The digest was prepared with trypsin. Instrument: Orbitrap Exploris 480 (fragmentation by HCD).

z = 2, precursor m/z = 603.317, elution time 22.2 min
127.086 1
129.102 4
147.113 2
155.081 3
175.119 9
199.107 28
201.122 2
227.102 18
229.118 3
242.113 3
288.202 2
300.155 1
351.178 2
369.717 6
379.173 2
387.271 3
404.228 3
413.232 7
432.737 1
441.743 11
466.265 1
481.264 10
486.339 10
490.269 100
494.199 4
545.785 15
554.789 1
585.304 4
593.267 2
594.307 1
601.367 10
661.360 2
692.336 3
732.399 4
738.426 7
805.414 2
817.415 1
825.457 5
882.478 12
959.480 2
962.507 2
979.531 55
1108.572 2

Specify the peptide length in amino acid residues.
11 residues long.

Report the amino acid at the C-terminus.
Arginine, i.e. R.

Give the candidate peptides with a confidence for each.
PEPGSHDVVIR
Estimated confidence: 99%
Other possibilities: nothing close

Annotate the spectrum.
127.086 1 int(PG-CO)
129.102 4 none
147.113 2 none
155.081 3 int(PG)
175.119 9 y1
199.107 28 a2
201.122 2 none
227.102 18 b2
229.118 3 none
242.113 3 int(PGS)
288.202 2 y2
300.155 1 none
351.178 2 none
369.717 6 y6^2+
379.173 2 int(PGSH)
387.271 3 y3
404.228 3 y7-H2O^2+
413.232 7 y7^2+
432.737 1 y8-H2O^2+
441.743 11 y8^2+
466.265 1 none
481.264 10 y9-H2O^2+
486.339 10 y4
490.269 100 y9^2+
494.199 4 int(PGSHD)
545.785 15 y10-H2O^2+
554.789 1 y10^2+
585.304 4 none
593.267 2 int(PGSHDV)
594.307 1 parent-H2O^2+
601.367 10 y5
661.360 2 none
692.336 3 none
732.399 4 none
738.426 7 y6
805.414 2 none
817.415 1 none
825.457 5 y7
882.478 12 y8
959.480 2 none
962.507 2 y9-NH3
979.531 55 y9
1108.572 2 y10

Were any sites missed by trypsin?
No, none.

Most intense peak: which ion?
Peak m/z 490.269 -> y9^2+: the last 9 residues (PGSHDVVIR), charge 2+.

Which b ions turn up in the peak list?
b2.

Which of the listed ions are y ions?
y1, y2, y3, y4, y5, y6, y7, y8, y9 and y10.